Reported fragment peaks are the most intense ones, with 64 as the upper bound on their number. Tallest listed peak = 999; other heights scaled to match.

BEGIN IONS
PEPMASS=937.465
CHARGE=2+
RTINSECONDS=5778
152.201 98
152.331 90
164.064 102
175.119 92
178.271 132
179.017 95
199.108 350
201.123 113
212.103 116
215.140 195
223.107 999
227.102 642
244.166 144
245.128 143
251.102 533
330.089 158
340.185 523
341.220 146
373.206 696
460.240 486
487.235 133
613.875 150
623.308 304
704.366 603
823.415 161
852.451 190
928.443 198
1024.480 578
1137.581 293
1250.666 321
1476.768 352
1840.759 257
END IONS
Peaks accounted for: 199.108 (internal PE-CO), 201.123 (internal LS), 223.107 (a2), 227.102 (internal PE), 245.128 (internal FP), 251.102 (b2), 340.185 (internal PEL), 373.206 (y3), 460.240 (y4), 623.308 (y5), 704.366 (y6-H2O), 823.415 (y7), 928.443 (precursor-H2O++), 1024.480 (y9), 1137.581 (y10), 1250.666 (y11), 1476.768 (y13)
Proposed sequence: SYFPELLSNTVYSPEK
Confidence in the match: 99%
PTMs: none; Formula: C87H128N18O28; Calculated mass: 1872.9145 Da; Intensity explained: 78%; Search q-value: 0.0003; Stretches of unproven order: S1-Y2, P4-E5, S8-N9, T10-V11, P14-K16

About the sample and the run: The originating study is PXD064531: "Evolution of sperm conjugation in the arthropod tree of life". The study traces how sperm conjugation evolved across arthropods and uses comparative proteomics of spermatostyles (sperm conjugate structures) from true bugs to test for molecular convergence with beetles. Spermatostyles pooled from several males were prepared in two replicate samples per species, each split into four gel slices. Sample conditions: organism: Cuerna striata; material: spermatostyles (pooled from several males); extract: SDS-PAGE gel slice, in-gel tryptic digest; fraction: gel slice 3. Proteins were digested with trypsin. MS used: Orbitrap Fusion Lumos.